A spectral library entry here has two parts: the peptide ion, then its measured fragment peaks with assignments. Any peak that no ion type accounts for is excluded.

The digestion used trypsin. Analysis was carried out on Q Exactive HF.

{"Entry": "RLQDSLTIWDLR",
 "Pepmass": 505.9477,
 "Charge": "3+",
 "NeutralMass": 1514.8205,
 "mz": [159.091,173.128,175.118,187.143,201.123,215.138,288.202,403.228,513.277,589.307,600.308,702.392,713.393,796.431,803.439,814.436],
 "y": [10,27,41,29,23,5,100,10,19,73,45,24,19,18,21,12],
 "assignment": ["Imm-W","int(SL-CO)","y1+","int(LT-CO)","int(SL)","int(LT)","y2+","y3+","b4+","y4+","b5+","y5+","b6+","b7-H2O+","y6+","b7+"]}
Conf.: near certain

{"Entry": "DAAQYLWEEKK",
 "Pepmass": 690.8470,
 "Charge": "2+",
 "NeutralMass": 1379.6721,
 "mz": [147.112,159.075,187.070,200.102,258.107,275.207,386.164,553.781,719.368,832.455,995.513,1123.565],
 "y": [35,48,100,30,46,15,7,15,59,50,88,15],
 "assignment": ["y1+","a2+","b2+","int(AQ)","b3+","y2+","b4+","y8-NH3++","y5+","y6+","y7+","y8+"]}
Conf.: near certain